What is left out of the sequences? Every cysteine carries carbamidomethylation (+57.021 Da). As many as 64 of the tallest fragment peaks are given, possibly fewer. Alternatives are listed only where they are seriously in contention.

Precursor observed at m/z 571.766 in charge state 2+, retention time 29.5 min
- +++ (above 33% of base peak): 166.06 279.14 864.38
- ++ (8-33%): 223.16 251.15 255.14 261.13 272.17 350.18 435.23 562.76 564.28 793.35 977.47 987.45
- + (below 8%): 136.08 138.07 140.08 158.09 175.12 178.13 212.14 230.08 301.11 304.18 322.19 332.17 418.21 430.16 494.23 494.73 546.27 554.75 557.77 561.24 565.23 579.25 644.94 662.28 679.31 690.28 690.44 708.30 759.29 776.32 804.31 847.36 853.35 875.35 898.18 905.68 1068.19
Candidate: [Formyl]-HLANDEYPR
Reliability: 90%
Competing matches: n/a
PTMs: formylation on the N-terminus | Elemental formula: C49H71N15O17 | Bond coverage: 8 of 8 | Neutral mass: 1141.517 Da | Stretches of unproven order: none
Identified fragments: 166.06 -> b1, 864.38 -> y7, 279.14 -> b2, 793.35 -> y6, 562.76 -> precursor-18^2, 564.28 -> y4, 251.15 -> a2, 977.47 -> y8, 435.23 -> y3, 255.14 -> y2-17, 272.17 -> y2, 261.13 -> b2-18, 350.18 -> b3, 138.07 -> a1, 679.31 -> y5, 175.12 -> y1, 561.24 -> b5-18, 776.32 -> y6-17, 418.21 -> y3-17, 690.28 -> b6-18, 546.27 -> y4-18, 847.36 -> y7-17, 708.30 -> b6, 322.19 -> a3, 332.17 -> b3-18, 136.08 -> Y immonium, 579.25 -> b5, 230.08 -> internal-ND, 662.28 -> y5-17, 853.35 -> b7-18, 158.09 -> y1-17, 430.16 -> internal-ANDE, 301.11 -> internal-AND

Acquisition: The sample was taken from Saccharomyces cerevisiae. Sample details: strain: BY4742 derivative; material: purified oligosaccharyltransferase complex; genotype: OST3 complex only (ost6 deletion, OST3 overexpression, OST4-1D4 tag); extract: tryptic peptides, EndoH deglycosylated. The sample was digested using trypsin. Instrument: Q Exactive (fragmentation by HCD).